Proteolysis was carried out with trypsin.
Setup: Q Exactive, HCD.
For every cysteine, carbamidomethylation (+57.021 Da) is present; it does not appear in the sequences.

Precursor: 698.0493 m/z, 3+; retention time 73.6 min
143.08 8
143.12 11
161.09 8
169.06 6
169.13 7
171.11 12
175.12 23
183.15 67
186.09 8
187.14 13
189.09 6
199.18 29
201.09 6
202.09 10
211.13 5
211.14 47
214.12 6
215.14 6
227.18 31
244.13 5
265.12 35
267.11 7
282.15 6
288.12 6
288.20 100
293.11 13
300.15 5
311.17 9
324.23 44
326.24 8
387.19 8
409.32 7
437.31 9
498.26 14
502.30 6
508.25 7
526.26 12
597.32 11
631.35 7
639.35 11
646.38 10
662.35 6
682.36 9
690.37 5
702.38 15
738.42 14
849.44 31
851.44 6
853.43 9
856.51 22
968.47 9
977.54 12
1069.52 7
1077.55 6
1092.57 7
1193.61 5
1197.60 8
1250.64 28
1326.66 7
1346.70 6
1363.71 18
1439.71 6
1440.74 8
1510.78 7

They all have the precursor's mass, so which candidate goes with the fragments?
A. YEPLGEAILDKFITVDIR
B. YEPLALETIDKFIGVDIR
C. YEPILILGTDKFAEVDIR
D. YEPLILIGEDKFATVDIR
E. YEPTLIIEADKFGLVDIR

Answer: C
The matched b and y ions number 4 for A, 4 for B, 13 for C, 9 for D and 4 for E.

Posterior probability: 99%
Marked peaks: 288.20: y_2 | 324.23: PIL internal | 265.12: a_2 | 849.44: y_7 | 1250.64: y_11 | 175.12: y_1 | 1363.71: y_12 | 702.38: y_6 | 293.11: b_2 | 977.54: y_8 | 437.31: PILI internal | 682.36: y_12 2+ | 387.19: LGTD internal | 1092.57: y_9 | 631.35: y_5 | 502.30: y_4 | 1346.70: y_12-NH3 | 282.15: AEV-H2O internal | 300.15: AEV internal | 1193.61: y_10